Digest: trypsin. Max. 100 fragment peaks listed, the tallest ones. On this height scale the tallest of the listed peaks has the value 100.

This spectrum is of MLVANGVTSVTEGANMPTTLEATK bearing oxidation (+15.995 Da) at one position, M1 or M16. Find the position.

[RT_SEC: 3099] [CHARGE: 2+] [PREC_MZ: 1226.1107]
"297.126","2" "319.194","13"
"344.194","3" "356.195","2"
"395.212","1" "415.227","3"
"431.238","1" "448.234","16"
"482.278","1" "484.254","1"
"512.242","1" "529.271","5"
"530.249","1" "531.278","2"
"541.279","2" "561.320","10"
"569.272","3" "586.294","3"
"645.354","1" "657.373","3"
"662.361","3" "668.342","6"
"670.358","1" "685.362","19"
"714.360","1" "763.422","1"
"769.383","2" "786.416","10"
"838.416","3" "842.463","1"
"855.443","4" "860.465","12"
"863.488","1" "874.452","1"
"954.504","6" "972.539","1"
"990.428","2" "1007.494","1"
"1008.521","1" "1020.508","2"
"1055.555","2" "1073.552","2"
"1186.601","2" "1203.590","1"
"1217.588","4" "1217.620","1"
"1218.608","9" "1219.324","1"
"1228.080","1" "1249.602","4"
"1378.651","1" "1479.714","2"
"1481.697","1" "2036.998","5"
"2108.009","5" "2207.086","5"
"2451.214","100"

The modified residue is M16: MLVANGVTSVTEGANM(+15.99)PTTLEATK. Modification at M16 explains b7 at 685.362, b8 at 786.416 and y21 at 2108.009; modification at M1 does not.

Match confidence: very high
Assigned peaks:
- 319.19: y3
- 344.19: b3
- 415.23: b4
- 448.23: y4
- 512.24: b5-NH3
- 529.27: b5
- 561.32: y5
- 569.27: b6-NH3
- 586.29: b6
- 645.35: y6-NH3
- 657.37: a7
- 662.36: y6
- 668.34: b7-NH3
- 685.36: b7
- 763.42: y7
- 769.38: b8-NH3
- 786.42: b8
- 842.46: y8-H2O
- 855.44: b9-H2O
- 860.47: y8
- 954.50: b10-H2O
- 1007.49: y9
- 1055.56: b11-H2O
- 1073.55: b11
- 1217.59: prec-NH3++
- 1249.60: y12
- 1378.65: y13
- 1479.71: y14
- 2037.00: y20
- 2108.01: y21
- 2207.09: y22